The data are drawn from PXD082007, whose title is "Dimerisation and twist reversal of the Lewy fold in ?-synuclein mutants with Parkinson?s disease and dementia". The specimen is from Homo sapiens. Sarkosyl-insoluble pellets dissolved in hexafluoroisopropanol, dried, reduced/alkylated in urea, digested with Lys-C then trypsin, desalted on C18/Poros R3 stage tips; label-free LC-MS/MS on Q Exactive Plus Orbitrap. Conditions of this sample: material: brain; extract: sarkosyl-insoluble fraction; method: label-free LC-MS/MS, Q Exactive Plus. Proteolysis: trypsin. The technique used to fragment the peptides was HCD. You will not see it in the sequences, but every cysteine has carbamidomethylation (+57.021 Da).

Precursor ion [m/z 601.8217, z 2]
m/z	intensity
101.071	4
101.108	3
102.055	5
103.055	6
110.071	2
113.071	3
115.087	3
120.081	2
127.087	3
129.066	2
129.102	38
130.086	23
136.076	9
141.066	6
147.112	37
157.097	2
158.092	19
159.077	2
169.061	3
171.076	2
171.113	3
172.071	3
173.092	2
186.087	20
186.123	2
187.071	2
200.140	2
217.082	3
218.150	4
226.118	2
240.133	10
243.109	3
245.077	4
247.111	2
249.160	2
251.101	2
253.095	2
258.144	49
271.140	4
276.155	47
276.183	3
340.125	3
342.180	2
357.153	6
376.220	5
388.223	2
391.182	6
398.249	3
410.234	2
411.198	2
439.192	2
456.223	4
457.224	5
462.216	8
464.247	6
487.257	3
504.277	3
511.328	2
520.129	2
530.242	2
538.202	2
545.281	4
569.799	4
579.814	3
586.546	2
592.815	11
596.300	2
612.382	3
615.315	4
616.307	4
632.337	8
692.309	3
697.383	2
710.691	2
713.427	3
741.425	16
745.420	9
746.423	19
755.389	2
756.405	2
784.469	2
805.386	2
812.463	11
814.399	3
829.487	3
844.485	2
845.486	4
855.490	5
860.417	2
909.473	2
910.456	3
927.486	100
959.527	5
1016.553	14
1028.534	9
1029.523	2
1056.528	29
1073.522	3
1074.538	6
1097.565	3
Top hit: LGARITEADEK, firm
Modifications: none
Calculated mass: 1201.6303 Da
Mass error: -1.2 ppm
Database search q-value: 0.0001
From protein: Large ribosomal subunit protein mL46 (MRPL46, Q9H2W6)
Residues the ladder does not order: A3-R4
Peak identities:
147.112: y(1)
276.155: y(2)
391.182: y(3)
462.216: y(4)
692.309: y(6)
805.386: y(7)
545.281: y(10)++
171.113: b(2)
398.249: b(4)
511.328: b(5)
612.382: b(6)
741.425: b(7)
812.463: b(8)
927.486: b(9)
464.247: b(9)++
1056.528: b(10)
129.102: y(1)-H2O
130.086: y(1)-NH3
258.144: y(2)-H2O
909.473: b(9)-H2O
910.456: b(9)-NH3
713.427: a(7)
784.469: a(8)
1028.534: a(10)
592.815: precursor-H2O++
101.071: int GA-CO
129.066: int GA
159.077: int AD-CO
187.071: int AD
217.082: int DE-CO
245.077: int DE
101.108: imm(K)
102.055: imm(E)